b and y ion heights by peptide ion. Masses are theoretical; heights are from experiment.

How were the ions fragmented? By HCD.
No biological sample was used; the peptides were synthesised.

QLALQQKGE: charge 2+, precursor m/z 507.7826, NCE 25
148.060:9.4 y1
205.082:19.7 y2
242.150:51.8 b2
295.151:5.3 y5^2
313.187:31.9 b3
333.177:34.1 y3
351.693:23.5 y6^2
387.211:14.0 y7^2
405.745:0.4 b7^2
426.271:10.9 b4
434.256:6.0 b8^2
443.753:4.0 y8^2
461.235:55.5 y4
554.330:4.8 b5
589.294:74.0 y5
682.388:4.3 b6
702.378:45.8 y6
773.415:100.0 y7
810.483:1.2 b7
867.505:1.7 b8
886.499:8.0 y8

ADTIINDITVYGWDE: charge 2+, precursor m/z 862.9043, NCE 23
148.060:18.0 y1
263.087:67.6 y2
401.203:21.3 b4
449.167:14.0 y3
506.188:35.5 y4
514.287:24.0 b5
669.251:100.0 y5
743.357:17.0 b7
768.320:16.4 y6
856.441:50.6 b8
869.368:43.1 y7
1056.557:16.3 b10
1276.642:12.6 b12

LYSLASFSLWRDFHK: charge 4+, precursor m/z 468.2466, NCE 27
147.113:14.1 y1
277.155:16.0 b2
364.187:23.7 b3
431.240:11.1 y3
441.560:10.3 y10^3
444.727:19.0 y6^2
501.269:20.3 y7^2
544.785:100.0 y8^2
618.320:50.2 y9^2
661.836:51.0 y10^2
697.354:37.9 y11^2

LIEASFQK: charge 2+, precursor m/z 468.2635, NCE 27
147.113:2.6 y1
227.175:35.1 b2
255.140:0.3 y4^2
275.171:6.7 y2
290.658:0.1 y5^2
355.179:0.2 y6^2
356.218:3.5 b3
411.721:3.7 y7^2
422.240:4.3 y3
427.255:0.6 b4
509.272:8.3 y4
514.287:0.2 b5
580.309:19.0 y5
661.356:0.1 b6
709.352:100.0 y6
789.414:0.1 b7
822.436:11.5 y7